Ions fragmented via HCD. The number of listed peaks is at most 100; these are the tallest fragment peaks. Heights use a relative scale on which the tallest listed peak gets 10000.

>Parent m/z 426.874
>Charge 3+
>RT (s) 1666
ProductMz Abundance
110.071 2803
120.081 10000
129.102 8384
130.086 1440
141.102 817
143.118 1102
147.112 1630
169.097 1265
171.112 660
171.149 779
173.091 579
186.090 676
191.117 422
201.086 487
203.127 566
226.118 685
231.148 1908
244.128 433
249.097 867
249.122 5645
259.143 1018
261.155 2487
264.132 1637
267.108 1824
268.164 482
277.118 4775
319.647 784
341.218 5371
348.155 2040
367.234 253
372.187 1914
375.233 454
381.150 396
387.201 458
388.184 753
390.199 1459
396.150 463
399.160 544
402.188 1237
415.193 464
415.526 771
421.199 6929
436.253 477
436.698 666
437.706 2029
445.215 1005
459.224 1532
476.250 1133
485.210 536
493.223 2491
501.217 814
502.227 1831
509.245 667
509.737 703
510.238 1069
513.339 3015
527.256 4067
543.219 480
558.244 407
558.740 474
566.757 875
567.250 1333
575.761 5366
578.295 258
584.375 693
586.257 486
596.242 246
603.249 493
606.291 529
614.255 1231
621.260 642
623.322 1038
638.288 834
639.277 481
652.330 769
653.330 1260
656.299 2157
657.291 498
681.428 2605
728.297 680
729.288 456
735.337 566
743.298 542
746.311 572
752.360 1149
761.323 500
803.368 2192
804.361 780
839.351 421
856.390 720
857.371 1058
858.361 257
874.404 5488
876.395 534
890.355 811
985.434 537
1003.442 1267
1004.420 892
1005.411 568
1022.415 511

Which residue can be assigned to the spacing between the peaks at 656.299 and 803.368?
For a gap of 147.069, the match is phenylalanine (F), with residue mass 147.068.

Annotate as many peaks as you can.
y1 +K (147.11); y2 +N (261.16); y3 +E (390.20); y4 +H (527.26); y4^2+ (264.13); y5 +E (656.30); y6 +F (803.37); y6^2+ (402.19); y7 +A (874.40); y7^2+ (437.71); y8 +E (1003.44); y8^2+ (502.23); y9^2+ +F (575.76); b4 (476.25); b5 +F (623.32); b6 +E (752.36); b7^2+ +H (445.22); b8^2+ +E (509.74); b9^2+ +N (566.76); y1-H2O (129.10); y1-NH3 (130.09); y2-NH3 (244.13); y3-H2O (372.19); y4-H2O (509.25); y5-H2O (638.29); y5-NH3 (639.28); y5-H2O^2+ (319.65); y7-H2O (856.39); y7-NH3 (857.37); y8-H2O (985.43); y8-H2O^2+ (493.22); y9-NH3^2+ (567.25); b2-NH3 (259.14); b3-H2O (387.20); b3-NH3 (388.18); b4-NH3 (459.22); b5-NH3 (606.29); b6-NH3 (735.34); b7-NH3^2+ (436.70); b8-NH3^2+ (501.22); b9-NH3^2+ (558.24); parent-NH3^3+ (421.20); int(EA-CO) (173.09); int(EA) (201.09); int(EH-H2O) (249.10); int(FE-CO) (249.12); int(EH) (267.11); int(FE) (277.12); int(FEA) (348.16); int(HEN) (381.15); int(EHE) (396.15); int(FEHE) (543.22); imm. H (110.07); imm. F (120.08)

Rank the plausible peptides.
KFEAFEHENK [0.99]